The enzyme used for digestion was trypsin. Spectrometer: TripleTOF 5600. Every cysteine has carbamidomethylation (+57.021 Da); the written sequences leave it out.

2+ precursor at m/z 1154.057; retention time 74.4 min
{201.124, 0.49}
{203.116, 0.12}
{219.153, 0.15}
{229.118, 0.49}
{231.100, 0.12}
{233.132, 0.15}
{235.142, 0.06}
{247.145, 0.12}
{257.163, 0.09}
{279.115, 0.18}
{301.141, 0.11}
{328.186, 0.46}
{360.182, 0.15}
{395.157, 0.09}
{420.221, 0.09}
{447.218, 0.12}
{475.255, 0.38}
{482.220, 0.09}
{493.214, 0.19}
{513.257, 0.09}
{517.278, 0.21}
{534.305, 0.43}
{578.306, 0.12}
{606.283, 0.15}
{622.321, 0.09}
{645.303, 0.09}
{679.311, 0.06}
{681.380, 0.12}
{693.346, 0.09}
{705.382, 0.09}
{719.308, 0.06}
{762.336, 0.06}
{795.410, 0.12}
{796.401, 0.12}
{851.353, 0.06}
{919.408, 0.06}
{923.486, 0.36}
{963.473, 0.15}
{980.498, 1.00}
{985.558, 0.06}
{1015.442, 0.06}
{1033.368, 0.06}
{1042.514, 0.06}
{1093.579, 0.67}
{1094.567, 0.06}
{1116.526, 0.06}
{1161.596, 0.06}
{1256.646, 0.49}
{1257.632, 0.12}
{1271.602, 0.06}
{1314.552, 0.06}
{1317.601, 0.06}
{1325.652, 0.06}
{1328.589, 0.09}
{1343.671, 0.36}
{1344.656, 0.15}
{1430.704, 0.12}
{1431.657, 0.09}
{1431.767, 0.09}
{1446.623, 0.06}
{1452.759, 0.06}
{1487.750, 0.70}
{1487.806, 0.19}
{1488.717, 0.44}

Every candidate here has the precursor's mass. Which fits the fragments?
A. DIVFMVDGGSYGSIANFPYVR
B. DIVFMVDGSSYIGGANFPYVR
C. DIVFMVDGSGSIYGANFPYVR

B (DIVFMVDGSSYIGGANFPYVR). In terms of matched b and y ions, the counts are 9 for A, 13 for B and 10 for C.

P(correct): 0.99
Fragment assignments: 201.124: a(2), 229.118: b(2), 247.145: VF internal, 257.163: y(2)-NH3, 279.115: FM internal, 328.186: b(3), 395.157: GSSY internal, 420.221: y(3)-NH3, 475.255: b(4), 493.214: FMVD internal, 517.278: y(4)-NH3, 534.305: y(4), 681.380: y(5), 795.410: y(6), 923.486: y(8), 963.473: y(9)-NH3, 980.498: y(9), 1093.579: y(10), 1256.646: y(11), 1325.652: y(12)-H2O, 1343.671: y(12), 1430.704: y(13), 1487.750: y(14)